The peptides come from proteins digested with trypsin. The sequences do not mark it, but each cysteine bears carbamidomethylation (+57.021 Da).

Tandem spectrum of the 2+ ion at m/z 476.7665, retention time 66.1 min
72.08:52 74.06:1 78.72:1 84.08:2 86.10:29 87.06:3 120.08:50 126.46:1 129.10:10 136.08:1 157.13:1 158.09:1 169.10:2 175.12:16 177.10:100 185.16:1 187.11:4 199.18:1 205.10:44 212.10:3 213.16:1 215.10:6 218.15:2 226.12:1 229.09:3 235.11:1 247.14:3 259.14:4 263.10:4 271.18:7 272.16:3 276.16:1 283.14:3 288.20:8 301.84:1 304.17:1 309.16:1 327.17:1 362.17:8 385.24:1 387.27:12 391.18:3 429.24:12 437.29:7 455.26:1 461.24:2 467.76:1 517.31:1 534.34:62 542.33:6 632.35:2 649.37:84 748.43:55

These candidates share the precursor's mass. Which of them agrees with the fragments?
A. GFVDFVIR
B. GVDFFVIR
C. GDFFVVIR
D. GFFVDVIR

Answer: A, GFVDFVIR. Ion types: b and y; matched: 8 for A, 4 for B, 3 for C and 5 for D.

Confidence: 99%
Labelled peaks:
72.08 V immonium
86.10 L/I immonium
120.08 F immonium
158.09 y1-NH3
175.12 y1
177.10 a2
185.16 int(VI-CO)
187.11 int(VD-CO)
205.10 b2
213.16 int(VI)
215.10 int(VD)
235.11 int(DF-CO)
247.14 int(FV)
263.10 int(DF)
271.18 y2-NH3
288.20 y2
304.17 b3
362.17 int(FVD)
387.27 y3
461.24 int(VDFV)
467.76 precursor-H2O 2+
517.31 y4-NH3
534.34 y4
632.35 y5-NH3
649.37 y5
748.43 y6